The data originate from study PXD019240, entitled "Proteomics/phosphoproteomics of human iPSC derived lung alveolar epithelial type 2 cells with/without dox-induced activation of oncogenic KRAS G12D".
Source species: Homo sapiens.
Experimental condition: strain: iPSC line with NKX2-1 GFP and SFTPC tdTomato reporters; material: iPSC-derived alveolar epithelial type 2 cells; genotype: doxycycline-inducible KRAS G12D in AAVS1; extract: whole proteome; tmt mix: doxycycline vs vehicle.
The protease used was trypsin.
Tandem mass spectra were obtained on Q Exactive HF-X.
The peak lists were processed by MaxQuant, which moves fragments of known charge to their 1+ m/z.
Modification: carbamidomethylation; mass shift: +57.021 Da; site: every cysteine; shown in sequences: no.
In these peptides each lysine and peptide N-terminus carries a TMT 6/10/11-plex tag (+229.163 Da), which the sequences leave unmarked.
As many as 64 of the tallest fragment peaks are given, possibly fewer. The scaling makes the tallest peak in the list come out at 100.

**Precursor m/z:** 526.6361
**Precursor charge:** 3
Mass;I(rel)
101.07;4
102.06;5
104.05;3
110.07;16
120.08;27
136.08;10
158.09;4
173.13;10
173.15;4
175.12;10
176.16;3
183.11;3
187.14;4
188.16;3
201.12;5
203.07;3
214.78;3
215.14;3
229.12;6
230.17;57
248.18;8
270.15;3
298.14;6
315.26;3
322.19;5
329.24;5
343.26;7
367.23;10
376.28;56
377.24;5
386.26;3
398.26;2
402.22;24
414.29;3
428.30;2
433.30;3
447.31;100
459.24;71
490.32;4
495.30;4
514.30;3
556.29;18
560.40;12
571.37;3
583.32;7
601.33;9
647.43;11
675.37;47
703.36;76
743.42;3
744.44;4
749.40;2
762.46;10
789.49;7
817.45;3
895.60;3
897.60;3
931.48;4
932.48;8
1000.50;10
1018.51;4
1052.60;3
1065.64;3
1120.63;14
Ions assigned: y1 at 376.28, y2 at 447.31, y3 at 560.40, y4 at 647.43, y5 at 762.46, b2 at 402.22, b3 at 459.24, b4 at 556.29, b5 at 703.36, b7 at 931.48, b8 at 1018.51, y5-H2O at 744.44, b8-H2O at 1000.50, a5 at 675.37, internal SL-CO at 173.13, internal SL-H2O at 183.11, internal SL at 201.12, internal DS at 203.07, internal LD at 229.12, Imm-F at 120.08, cleaved tag at 230.17
Rank 1: GDGPFLDSLAK
Confidence: 99%
Precursor error: -0.1 ppm | Share of listed intensity explained: 72% | Backbone bonds with an ion: 9 of 10 | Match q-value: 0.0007 | Order not shown by the fragments: G1-D2